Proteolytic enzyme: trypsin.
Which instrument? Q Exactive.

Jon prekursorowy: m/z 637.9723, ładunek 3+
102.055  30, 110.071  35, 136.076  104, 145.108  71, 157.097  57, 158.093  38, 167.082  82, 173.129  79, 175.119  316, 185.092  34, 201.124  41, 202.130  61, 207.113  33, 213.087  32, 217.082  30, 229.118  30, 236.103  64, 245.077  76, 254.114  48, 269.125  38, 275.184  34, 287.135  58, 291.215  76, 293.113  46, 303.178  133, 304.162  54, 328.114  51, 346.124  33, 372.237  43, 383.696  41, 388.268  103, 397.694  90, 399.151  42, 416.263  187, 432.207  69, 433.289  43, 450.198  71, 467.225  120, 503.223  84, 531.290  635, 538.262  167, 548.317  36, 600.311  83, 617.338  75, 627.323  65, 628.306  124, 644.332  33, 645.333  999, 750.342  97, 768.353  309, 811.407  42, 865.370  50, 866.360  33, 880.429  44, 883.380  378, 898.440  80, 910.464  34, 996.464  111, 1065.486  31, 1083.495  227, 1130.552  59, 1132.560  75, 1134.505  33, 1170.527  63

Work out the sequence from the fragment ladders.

The precursor is at m/z 637.9723, its charge is 3+, and its neutral mass is 1910.895 Da.

y series (read from the C-terminus; start 19.018, water plus a proton):
y1 175.119: +156.101 = R
y2 304.162: +129.043 = E
y3 467.225: +163.063 = Y
y4 538.262: +71.037 = A
y6 768.353: +230.091 = possibly E + T, or M + V (order not shown)
y7 883.380: +115.027 = D
y8 996.464: +113.084 = L/I
y9 1083.495: +87.031 = S
y10 1170.527: +87.032 = S
Taking the last y ion from MH+ leaves 741.38 = an unresolved gap

Series: b; read from: N-terminus; start: a proton (1.007):
b1 202.130: +201.123 = G with the terminal +144.10
b2 303.178: +101.048 = T
b3 416.263: +113.085 = L/I
b4 531.290: +115.027 = D
b5 645.333: +114.043 = N

Across the two ladders, b 645.333 to the complement of y 1170.527: 97.05 = P

Together the steps give [iTRAQ4plex]-GTLDNPSSLD[230.091 Da]AYER, with each open stretch written as its mass. L = Leu or Ile.

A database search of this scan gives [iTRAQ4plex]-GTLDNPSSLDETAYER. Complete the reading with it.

ET weighs 230.090, for the gap of 230.091.
Whole peptide: calculated 1910.898 Da, measured 1910.895.

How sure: 0.99
Explained peaks:
102.06 → immonium E
136.08 → immonium Y
145.11 → intact tag
157.10 → internal PS-CO
158.09 → y1-NH3
167.08 → internal PS-H2O
173.13 → internal SL-CO
175.12 → y1
185.09 → internal PS
201.12 → internal SL
202.13 → b1
217.08 → internal DE-CO
229.12 → internal LD
245.08 → internal DE
275.18 → a2
287.14 → y2-NH3
293.11 → internal YE
303.18 → b2
304.16 → y2
328.11 → internal DET-H2O
346.12 → internal DET
388.27 → a3
416.26 → b3
450.20 → y3-NH3
467.23 → y3
531.29 → b4
538.26 → y4
617.34 → a5
627.32 → b5-H2O
628.31 → b5-NH3
645.33 → b5
750.34 → y6-H2O
768.35 → y6
811.41 → b7-H2O
865.37 → y7-H2O
866.36 → y7-NH3
883.38 → y7
898.44 → b8-H2O
996.46 → y8
1065.49 → y9-H2O
1083.50 → y9
1170.53 → y10